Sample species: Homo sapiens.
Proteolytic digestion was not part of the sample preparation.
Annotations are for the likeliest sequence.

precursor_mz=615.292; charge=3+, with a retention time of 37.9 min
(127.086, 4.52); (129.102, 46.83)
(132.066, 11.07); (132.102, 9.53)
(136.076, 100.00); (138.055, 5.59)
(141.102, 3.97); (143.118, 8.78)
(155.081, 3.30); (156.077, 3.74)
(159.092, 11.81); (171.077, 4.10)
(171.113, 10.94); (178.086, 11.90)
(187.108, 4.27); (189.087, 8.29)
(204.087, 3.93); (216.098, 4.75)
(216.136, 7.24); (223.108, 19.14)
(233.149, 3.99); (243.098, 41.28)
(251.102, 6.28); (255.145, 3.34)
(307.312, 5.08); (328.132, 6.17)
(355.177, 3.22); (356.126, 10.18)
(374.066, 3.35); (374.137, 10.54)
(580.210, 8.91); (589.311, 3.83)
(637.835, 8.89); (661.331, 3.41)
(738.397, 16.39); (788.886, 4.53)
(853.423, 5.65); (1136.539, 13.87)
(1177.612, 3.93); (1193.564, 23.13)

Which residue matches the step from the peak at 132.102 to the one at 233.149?
The interval measures 101.047 and matches threonine (T), residue mass 101.048.

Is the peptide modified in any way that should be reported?
None to report.

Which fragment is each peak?
immonium Y	136.076
y11	1193.564
a2	223.108
y6	738.397
y10	1136.539
y1	132.102
int(SK)	216.136
b2	251.102
y7	853.423
int(SQ)	216.098
int(GP-CO)	127.086
y2	233.149
y12^2	661.331
int(GP)	155.081

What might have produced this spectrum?
- YSQGSKGPGEDFRMATL | very high